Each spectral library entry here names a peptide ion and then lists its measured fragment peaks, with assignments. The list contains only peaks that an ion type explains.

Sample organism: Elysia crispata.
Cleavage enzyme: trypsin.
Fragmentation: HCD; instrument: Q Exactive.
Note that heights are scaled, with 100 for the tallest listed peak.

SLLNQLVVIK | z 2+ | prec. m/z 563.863
84.045	5	Q-NH3 immonium
84.082	17	K-NH3 immonium
86.097	100	L/I immonium
87.056	7	N immonium
101.071	8	Q immonium
129.102	20	y1-H2O
130.086	22	y1-NH3
147.112	31	y1
173.128	93	a2
185.165	4	internal LV-CO
201.123	38	b2
213.160	5	internal LV
228.135	3	internal LN
243.110	11	internal NQ
260.197	10	y2
341.217	3	internal LLN
356.192	17	internal LNQ
359.266	15	y3
455.263	6	internal NQLV
458.332	10	y4
571.417	6	y5
699.469	5	y6
813.514	11	y7
926.599	8	y8
Confidence in the match: 0.99

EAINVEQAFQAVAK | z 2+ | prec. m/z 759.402
120.081	100	F immonium
129.102	43	y1-H2O
130.086	13	y1-NH3
147.113	35	y1
173.092	61	a2
183.077	24	b2-H2O
201.087	82	b2
201.123	29	y2-NH3
218.149	32	y2
296.160	15	b3-H2O
299.171	17	internal AIN
314.171	17	b3
317.219	20	y3
347.171	31	internal QAF
388.255	38	y4
411.184	14	b4-NH3
418.209	18	internal AFQA
428.210	16	b4
509.274	17	b5-H2O
516.314	16	y5
663.376	16	y6
734.425	33	y7
845.444	16	y8-NH3
862.468	25	y8
991.516	61	y9
1090.571	15	y10
Confidence in the match: 0.99